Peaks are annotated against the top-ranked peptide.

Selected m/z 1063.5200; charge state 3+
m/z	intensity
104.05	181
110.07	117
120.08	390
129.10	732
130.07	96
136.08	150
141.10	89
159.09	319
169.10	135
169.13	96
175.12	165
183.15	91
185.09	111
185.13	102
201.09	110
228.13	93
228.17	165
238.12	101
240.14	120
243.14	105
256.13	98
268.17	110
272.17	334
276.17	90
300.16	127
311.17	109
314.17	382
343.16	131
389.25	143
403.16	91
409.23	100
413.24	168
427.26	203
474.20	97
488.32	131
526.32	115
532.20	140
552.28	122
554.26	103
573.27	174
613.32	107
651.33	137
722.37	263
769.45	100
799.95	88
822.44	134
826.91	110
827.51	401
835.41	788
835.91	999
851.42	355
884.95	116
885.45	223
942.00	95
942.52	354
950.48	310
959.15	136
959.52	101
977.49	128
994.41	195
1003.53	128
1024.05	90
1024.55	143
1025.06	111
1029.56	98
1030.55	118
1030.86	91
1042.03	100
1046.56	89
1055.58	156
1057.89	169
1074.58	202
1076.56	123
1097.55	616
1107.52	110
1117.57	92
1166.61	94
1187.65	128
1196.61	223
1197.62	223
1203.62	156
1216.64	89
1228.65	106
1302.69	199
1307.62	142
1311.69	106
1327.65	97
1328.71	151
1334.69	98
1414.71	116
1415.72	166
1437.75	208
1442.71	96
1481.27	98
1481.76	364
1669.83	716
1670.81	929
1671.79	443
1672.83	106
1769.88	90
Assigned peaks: Imm-M (104.05) | Imm-H (110.07) | Imm-F (120.08) | Imm-Y (136.08) | Imm-W (159.09) | y1 (175.12) | int. PSA-H2O (238.12) | int. PSA (256.13) | y2 (272.17) | int. DAL (300.16) | int. LEA (314.17) | int. PSAS (343.16) | b3 (403.16) | y3 (409.23) | int. DALL (413.24) | int. ALLE (427.26) | int. PSASM (474.20) | b4 (532.20) | int. PSASMV (573.27) | y5 (651.33) | y6 (722.37) | y15-NH3++ (826.91) | y15++ (835.41) | y15++ isotope (835.91) | y7 (851.42) | y16++ (884.95) | y16++ isotope (885.45) | y8 (950.48) | b8 (994.41) | y9 (1097.55) | b9 (1107.52) | y10 (1196.61) | y10 isotope (1197.62) | y11 (1327.65) | y12 (1414.71) | y12 isotope (1415.72) | y26-NH3++ (1442.71) | y15 (1669.83)
Peptide: WTDEYDALLEALVPSASMVFVEANQHPR (0.99)
Modifications: none; Formula: C143H214N36O45S; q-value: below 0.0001; From protein: Xaa-Pro aminopeptidase (Amuc_1106, B2UR47); Taxon: Akkermansia muciniphila

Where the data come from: The sample comes from Akkermansia muciniphila ATCC BAA-835. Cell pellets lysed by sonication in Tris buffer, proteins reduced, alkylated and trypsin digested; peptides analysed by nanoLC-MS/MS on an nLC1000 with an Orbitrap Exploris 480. Recorded for this sample: strain: MucT (ATCC BAA-835); material: cells; medium: basal medium; treatment: vehicle control; time: 21 h. The proteins had been digested by trypsin. Note that the data were acquired on Orbitrap Exploris 480 with HCD fragmentation.